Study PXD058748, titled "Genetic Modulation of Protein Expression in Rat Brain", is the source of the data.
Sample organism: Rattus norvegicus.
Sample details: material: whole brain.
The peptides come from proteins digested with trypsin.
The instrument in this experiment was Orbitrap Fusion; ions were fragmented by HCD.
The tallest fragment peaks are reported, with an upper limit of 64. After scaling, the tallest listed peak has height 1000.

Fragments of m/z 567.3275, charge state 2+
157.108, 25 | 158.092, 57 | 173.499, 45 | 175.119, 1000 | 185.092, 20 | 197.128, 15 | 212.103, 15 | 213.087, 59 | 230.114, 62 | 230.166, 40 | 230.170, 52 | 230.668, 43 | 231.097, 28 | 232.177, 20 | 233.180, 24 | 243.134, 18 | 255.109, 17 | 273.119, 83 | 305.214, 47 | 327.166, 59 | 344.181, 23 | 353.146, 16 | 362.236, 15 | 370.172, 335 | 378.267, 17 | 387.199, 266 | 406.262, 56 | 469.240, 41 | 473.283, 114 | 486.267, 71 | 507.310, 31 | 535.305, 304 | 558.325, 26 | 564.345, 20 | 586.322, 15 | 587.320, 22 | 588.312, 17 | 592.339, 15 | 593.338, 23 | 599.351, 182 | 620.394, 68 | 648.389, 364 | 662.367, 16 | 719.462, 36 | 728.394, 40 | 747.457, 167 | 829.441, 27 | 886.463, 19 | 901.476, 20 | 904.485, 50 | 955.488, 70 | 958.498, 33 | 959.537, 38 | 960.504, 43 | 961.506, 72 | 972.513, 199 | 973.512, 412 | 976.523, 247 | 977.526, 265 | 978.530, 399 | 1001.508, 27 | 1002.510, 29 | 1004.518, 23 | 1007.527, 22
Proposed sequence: (tmtpro)-TEIVPDR
ID confidence: 0.98
Other possibilities: -
Chemical formula: C43[13C]7H85N11[15N]2O16
Calculated monoisotopic mass: 1132.6413 Da
Bonds covered: 5 of 6
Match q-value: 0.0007
Source protein: Ethanolamine-phosphate cytidylyltransferase (Pcyt2, O88637)
Protein positions: 328-334
Taxon: Rattus norvegicus
Neutral mass: 1132.640 Da
Interpreted peaks:
y1 175.119
y3 387.199
y4 486.267
y5 599.351
y6 728.394
b1 406.262
b2 535.305
b3 648.389
b4 747.457
b6 959.537
y1-H2O 157.108
y1-NH3 158.092
y2-NH3 273.119
y3-NH3 370.172
y4-NH3 469.240
a1 378.267
a2 507.310
a3 620.394
a4 719.462
p-H2O^2 558.325
PD-CO internal 185.092
VP internal 197.128
PD internal 213.087
EI internal 243.134
cleaved tag 305.214